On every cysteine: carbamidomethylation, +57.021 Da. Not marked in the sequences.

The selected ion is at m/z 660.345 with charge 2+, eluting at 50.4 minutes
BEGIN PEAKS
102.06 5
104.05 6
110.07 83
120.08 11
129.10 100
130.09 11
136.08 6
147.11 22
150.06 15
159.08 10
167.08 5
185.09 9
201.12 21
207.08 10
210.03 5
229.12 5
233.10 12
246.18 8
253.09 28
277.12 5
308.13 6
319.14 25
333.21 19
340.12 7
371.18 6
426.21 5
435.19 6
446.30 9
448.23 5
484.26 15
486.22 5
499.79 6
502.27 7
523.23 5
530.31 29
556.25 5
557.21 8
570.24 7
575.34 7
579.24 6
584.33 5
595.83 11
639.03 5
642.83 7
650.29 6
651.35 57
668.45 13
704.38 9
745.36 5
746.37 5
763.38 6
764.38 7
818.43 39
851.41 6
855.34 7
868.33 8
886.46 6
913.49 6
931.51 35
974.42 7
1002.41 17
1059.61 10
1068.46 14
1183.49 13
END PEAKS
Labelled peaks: 147.11: y1 +K, 246.18: y2 +V, 333.21: y3 +S, 446.30: y4 +I, 575.34: y5 +E, 704.38: y6 +E, 818.43: y7 +N, 931.51: y8 +I, 1059.61: y9 +K, 530.31: y9(2+), 595.83: y10(2+) +M, 502.27: b4, 129.10: y1-H2O, 130.09: y1-NH3, 371.18: b3-H2O, 484.26: b4-H2O, 102.06: a1, 233.10: a2, 651.35: p-H2O(2+), 486.22: internal-INEE, 104.05: immonium M
Possible sequences:
#1 EMKINEEISVK: 99%
Chemical formula: C56H98N14O20S
Matched intensity: 48%
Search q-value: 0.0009
Protein: Heterogeneous nuclear ribonucleoprotein U-like protein 1 (HNRNPUL1, Q9BUJ2)
Location: 260-270
Cleavage: one end was not made by the enzyme
Residues whose order the peaks leave open: none

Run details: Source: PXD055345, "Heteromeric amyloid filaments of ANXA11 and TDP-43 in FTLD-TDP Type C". The sample originates from Homo sapiens. Recorded for this sample: material: prefrontal cortex, sarkosyl-insoluble filament extract; clinical group: FTLD-TDP type C; extract: sarkosyl-insoluble, chymotrypsin digest; fraction: 1. Digestion: chymotrypsin. Which instrument and fragmentation? Q Exactive Plus and HCD.